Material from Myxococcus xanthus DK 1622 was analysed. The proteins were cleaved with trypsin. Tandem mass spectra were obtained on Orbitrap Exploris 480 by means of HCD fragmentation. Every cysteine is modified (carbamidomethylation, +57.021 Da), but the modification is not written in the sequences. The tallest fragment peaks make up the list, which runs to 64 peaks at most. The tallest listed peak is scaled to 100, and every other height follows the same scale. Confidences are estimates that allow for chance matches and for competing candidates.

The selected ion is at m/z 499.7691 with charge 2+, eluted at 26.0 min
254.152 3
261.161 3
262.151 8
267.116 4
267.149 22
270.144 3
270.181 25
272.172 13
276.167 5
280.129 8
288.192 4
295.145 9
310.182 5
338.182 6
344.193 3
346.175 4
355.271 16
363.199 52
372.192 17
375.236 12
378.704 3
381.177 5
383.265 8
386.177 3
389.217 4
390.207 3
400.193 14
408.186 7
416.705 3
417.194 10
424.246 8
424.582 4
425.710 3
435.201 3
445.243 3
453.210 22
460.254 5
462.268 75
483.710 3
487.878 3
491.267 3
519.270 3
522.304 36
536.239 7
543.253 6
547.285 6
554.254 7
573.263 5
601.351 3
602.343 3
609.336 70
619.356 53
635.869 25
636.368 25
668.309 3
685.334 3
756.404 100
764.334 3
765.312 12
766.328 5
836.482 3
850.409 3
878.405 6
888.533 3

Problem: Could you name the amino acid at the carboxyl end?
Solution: R, arginine.

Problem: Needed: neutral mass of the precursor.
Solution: The expression (m/z − 1.00728) × 2 evaluates to 997.524 Da.

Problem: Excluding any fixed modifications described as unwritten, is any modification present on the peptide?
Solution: No modification to report.

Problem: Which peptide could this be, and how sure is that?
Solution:
* EIFFVSTR [0.99]

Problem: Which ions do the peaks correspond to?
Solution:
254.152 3 unassigned
261.161 3 int(IF)
262.151 8 unassigned
267.116 4 unassigned
267.149 22 int(FF-CO)
270.144 3 unassigned
270.181 25 unassigned
272.172 13 unassigned
276.167 5 y2
280.129 8 unassigned
288.192 4 unassigned
295.145 9 int(FF)
310.182 5 unassigned
338.182 6 unassigned
344.193 3 unassigned
346.175 4 y3-NH3
355.271 16 unassigned
363.199 52 y3
372.192 17 b3-H2O
375.236 12 unassigned
378.704 3 y6++
381.177 5 unassigned
383.265 8 unassigned
386.177 3 unassigned
389.217 4 unassigned
390.207 3 b3
400.193 14 unassigned
408.186 7 unassigned
416.705 3 unassigned
417.194 10 unassigned
424.246 8 unassigned
424.582 4 unassigned
425.710 3 unassigned
435.201 3 unassigned
445.243 3 y4-NH3
453.210 22 unassigned
460.254 5 unassigned
462.268 75 y4
483.710 3 unassigned
487.878 3 unassigned
491.267 3 unassigned
519.270 3 unassigned
522.304 36 unassigned
536.239 7 unassigned
543.253 6 unassigned
547.285 6 unassigned
554.254 7 unassigned
573.263 5 unassigned
601.351 3 unassigned
602.343 3 unassigned
609.336 70 y5
619.356 53 unassigned
635.869 25 unassigned
636.368 25 unassigned
668.309 3 unassigned
685.334 3 unassigned
756.404 100 y6
764.334 3 unassigned
765.312 12 unassigned
766.328 5 unassigned
836.482 3 unassigned
850.409 3 unassigned
878.405 6 unassigned
888.533 3 unassigned